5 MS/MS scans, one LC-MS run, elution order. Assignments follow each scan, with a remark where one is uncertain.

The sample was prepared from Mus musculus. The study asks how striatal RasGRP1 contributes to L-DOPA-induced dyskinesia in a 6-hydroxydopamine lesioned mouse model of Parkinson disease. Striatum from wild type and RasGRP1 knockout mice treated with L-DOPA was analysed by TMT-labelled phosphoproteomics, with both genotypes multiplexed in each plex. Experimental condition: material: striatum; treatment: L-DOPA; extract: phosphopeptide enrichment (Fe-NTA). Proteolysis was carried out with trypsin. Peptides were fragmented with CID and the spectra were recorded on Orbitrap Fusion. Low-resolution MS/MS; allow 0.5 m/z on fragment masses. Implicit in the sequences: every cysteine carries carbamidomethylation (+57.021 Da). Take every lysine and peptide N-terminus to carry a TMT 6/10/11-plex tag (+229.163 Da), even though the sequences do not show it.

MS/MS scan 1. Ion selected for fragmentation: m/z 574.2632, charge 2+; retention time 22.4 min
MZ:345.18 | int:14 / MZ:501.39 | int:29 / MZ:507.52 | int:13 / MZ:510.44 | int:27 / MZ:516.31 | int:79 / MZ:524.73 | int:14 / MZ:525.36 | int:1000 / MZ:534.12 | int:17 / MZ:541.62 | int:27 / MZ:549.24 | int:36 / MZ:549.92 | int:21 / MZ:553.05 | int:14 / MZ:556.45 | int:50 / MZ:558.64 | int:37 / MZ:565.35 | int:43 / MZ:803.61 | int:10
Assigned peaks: 525.36 [precursor-98^2]; 565.35 [precursor-18^2]; 549.24 [y5]; 501.39 [b3-98]; 345.18 [b1]
Proposed peptide: DS[Phospho]SSSSLR
Probability correct: 40%
Next best: DSS[Phospho]SSSLR, probability 40%; something unlisted, probability 20%
The peaks do not settle the modification site.

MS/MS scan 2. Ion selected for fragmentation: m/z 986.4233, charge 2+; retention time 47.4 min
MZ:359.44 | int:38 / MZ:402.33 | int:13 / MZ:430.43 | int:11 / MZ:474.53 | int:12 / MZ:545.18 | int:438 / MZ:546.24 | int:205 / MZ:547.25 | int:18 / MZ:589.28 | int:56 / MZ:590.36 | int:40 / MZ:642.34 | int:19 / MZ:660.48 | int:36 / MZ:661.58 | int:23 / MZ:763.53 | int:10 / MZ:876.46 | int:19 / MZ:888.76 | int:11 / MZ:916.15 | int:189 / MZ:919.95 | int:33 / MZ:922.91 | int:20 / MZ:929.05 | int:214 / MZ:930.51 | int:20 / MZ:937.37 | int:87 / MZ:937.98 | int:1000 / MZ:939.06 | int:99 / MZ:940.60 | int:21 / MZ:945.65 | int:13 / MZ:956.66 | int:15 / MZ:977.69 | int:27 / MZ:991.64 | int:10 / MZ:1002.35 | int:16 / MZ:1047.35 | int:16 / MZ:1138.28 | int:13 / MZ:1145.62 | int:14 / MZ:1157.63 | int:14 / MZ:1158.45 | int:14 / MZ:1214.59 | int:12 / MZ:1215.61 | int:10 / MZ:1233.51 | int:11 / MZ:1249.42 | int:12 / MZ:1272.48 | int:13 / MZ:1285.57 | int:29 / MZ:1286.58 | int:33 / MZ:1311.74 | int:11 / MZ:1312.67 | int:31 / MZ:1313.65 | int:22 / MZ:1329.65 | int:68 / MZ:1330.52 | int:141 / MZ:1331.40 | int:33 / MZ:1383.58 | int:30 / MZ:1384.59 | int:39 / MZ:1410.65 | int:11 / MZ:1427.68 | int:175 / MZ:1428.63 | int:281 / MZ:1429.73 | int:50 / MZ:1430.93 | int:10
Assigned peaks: 545.18 [b3]; 546.24 [b3+i]; 1427.68 [y13]; 1330.52 [y12]; 937.37 [precursor-98^2]; 1329.65 [y13-98]; 589.28 [y5]; 359.44 [b1]; 660.48 [y6]; 1331.40 [y12+i]; 1383.58 [b11]; 1285.57 [b11-98]; 977.69 [precursor-18^2]; 1214.59 [b10-98]; 1215.61 [b10-98+i]
Proposed peptide: EADPGETS[Phospho]SEAPSETR
Probability correct: 60%
Next best: EADPGETSS[Phospho]EAPSETR, probability 20%; EADPGET[Phospho]SSEAPSETR, probability 15%
The peaks do not settle the modification site.

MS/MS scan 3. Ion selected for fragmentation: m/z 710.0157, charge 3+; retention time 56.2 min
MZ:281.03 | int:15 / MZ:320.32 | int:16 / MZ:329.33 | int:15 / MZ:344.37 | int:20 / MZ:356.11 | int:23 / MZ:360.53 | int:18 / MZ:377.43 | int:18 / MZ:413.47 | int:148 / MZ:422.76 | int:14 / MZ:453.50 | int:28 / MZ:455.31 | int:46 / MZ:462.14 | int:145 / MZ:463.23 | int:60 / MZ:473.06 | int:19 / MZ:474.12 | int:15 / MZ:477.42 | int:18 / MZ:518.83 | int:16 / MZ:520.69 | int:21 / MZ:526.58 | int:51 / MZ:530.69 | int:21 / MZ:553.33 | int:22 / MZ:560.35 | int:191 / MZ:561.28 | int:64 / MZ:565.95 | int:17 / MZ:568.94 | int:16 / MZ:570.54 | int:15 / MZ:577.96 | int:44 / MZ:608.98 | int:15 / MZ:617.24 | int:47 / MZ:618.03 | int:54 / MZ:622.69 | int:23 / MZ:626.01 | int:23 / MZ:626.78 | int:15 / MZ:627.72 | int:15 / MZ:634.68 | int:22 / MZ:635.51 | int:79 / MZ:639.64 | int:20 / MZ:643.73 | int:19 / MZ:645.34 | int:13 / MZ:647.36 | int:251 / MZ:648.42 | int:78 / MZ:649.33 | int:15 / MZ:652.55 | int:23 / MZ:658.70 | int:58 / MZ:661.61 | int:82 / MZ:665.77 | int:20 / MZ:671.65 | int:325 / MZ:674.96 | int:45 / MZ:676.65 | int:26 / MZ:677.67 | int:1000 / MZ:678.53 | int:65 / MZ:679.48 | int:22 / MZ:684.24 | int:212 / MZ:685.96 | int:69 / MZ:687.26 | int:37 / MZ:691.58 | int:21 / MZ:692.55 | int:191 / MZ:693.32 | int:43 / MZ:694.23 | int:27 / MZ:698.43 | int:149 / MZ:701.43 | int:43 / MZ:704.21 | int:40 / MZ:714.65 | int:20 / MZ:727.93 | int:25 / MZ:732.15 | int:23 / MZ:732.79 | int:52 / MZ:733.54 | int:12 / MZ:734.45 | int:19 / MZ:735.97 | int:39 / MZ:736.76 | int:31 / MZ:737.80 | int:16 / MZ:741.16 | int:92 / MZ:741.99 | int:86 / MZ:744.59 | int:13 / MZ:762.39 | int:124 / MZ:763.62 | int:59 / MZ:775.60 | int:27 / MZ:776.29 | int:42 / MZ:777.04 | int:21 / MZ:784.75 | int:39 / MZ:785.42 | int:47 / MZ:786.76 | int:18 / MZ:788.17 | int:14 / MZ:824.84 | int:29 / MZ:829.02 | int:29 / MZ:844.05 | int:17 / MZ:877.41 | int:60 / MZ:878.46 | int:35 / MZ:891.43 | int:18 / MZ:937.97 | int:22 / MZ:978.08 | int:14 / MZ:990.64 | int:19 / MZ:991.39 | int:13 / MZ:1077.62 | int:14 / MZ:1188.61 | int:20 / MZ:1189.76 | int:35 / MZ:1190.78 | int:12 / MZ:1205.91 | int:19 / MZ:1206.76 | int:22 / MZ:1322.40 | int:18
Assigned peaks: 677.67 [precursor-98^3]; 647.36 [y4]; 684.24 [b10^2]; 692.55 [b11-98^2]; 560.35 [y3]; 413.47 [b6-98^2]; 462.14 [b6^2]; 762.39 [y5]; 741.16 [b11^2]; 648.42 [y4+i]; 561.28 [y3+i]; 877.41 [y6]; 455.31 [b2-98]; 735.97 [b12-98^2]; 878.46 [y6+i]; 553.33 [b2]; 520.69 [b8-98^2]
Proposed peptide: RS[Phospho]PSADQSLDDSPSK
Probability correct: 75%
Next best: RSPS[Phospho]ADQSLDDSPSK, probability 20%
The peaks do not settle the modification site.
Species: Mus musculus

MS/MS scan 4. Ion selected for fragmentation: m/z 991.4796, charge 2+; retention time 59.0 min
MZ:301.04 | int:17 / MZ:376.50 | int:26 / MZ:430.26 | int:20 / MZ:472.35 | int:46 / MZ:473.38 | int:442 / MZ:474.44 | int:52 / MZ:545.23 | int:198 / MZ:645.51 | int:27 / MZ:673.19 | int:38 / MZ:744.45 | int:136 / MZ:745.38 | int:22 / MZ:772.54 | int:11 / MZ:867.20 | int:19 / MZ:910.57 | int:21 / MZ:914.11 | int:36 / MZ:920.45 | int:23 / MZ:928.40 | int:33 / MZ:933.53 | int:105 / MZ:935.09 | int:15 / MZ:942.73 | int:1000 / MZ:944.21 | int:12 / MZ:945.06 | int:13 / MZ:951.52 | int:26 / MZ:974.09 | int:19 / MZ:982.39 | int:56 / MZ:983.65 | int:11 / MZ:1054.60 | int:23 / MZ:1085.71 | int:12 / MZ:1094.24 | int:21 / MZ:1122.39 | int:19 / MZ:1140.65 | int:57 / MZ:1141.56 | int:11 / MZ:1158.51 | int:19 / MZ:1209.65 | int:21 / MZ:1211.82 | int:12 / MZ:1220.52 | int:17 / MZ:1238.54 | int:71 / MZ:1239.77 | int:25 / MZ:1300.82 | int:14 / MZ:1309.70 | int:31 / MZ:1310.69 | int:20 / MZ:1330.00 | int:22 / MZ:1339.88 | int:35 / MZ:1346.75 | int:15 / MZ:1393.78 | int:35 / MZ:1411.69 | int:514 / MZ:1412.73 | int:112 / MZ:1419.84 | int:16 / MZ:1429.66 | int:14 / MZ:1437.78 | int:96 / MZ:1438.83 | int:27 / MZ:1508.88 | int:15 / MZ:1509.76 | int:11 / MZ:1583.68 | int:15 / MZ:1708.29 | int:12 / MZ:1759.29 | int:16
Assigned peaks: 942.73 [precursor-98^2]; 1411.69 [b13-98]; 473.38 [y2]; 545.23 [b3]; 744.45 [b6]; 1412.73 [b13-98+i]; 1437.78 [y12]; 1238.54 [y9]; 1140.65 [y9-98]; 982.39 [precursor-18^2]; 474.44 [y2+i]; 673.19 [b5]; 1339.88 [y12-98]; 928.40 [b8]; 1309.70 [y10]; 645.51 [a5]; 1438.83 [y12+i]; 376.50 [y1]; 1054.60 [y7]; 745.38 [b6+i]; 910.57 [b8-18]; 1508.88 [b14-98]; 1583.68 [y14-98]; 1211.82 [y10-98]; 772.54 [y5-98]
Proposed peptide: AEDGAAPSPSSET[Phospho]PK
Probability correct: 55%
Next best: AEDGAAPSPSS[Phospho]ETPK, probability 25%; AEDGAAPSPS[Phospho]SETPK, probability 15%
The peaks do not settle the modification site.
Species: Mus musculus

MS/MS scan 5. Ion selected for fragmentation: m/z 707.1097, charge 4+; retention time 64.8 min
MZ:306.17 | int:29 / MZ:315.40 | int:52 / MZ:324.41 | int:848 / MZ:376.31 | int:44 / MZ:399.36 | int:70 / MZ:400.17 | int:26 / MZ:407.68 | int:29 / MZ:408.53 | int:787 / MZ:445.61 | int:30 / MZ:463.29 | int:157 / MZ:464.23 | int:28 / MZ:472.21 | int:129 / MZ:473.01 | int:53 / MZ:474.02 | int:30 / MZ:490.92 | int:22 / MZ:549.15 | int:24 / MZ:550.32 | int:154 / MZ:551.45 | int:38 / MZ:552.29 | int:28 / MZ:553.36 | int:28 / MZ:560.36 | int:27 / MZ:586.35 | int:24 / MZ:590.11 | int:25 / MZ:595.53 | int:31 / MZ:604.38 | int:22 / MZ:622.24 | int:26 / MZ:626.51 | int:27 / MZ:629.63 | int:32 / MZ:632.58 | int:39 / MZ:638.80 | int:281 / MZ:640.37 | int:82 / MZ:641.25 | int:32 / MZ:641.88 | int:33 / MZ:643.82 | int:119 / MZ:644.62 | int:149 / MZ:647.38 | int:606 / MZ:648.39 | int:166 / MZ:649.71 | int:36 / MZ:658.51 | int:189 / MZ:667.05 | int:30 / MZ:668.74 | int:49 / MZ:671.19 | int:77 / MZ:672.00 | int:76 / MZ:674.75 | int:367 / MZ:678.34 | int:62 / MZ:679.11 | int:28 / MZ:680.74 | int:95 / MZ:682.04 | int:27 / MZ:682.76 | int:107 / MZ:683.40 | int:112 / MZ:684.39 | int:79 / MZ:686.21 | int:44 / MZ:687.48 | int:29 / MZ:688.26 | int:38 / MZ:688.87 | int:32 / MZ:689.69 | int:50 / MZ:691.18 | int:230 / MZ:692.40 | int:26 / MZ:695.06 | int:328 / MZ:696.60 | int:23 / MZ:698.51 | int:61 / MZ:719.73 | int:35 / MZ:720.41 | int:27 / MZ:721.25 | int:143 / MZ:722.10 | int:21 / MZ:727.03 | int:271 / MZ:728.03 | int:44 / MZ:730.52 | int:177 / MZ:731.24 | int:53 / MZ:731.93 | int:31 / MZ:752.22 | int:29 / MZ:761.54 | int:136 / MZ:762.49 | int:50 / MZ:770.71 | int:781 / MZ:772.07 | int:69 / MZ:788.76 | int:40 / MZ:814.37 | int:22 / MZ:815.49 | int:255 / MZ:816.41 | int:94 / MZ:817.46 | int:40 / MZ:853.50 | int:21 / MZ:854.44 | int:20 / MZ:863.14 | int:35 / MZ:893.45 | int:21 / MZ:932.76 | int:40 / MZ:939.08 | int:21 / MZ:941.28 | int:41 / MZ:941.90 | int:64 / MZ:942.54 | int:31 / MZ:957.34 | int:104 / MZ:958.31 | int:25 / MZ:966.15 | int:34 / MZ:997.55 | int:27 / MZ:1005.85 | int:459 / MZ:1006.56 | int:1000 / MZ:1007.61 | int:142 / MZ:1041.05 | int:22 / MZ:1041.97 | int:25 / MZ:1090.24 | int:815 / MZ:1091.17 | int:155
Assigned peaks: 324.41 [y4^2]; 1090.24 [b18^2]; 408.53 [y6^2]; 770.71 [b11^2]; 647.38 [y4]; 1005.85 [b16^2 or b17-98^2]; 815.49 [y6]; 648.39 [y4+i]; 463.29 [y2]; 550.32 [y3]; 721.25 [b11-98^2]; 761.54 [b11-18^2]; 643.82 [y11^2]; 682.76 [precursor-98^4]; 957.34 [b16-98^2]; 816.41 [y6+i]; 376.31 [y1]; 551.45 [y3+i]; 464.23 [y2+i]; 1041.05 [b18-98^2]
Proposed peptide: SDAAPAAS[Phospho]DSKPSSAEPAPSSK
Probability correct: 50%
Next best: SDAAPAASDS[Phospho]KPSSAEPAPSSK, probability 15%; SDAAPAASDSKPSS[Phospho]AEPAPSSK, probability 15%; SDAAPAASDSKPS[Phospho]SAEPAPSSK, probability 10%
The peaks do not settle the modification site.
Species: Mus musculus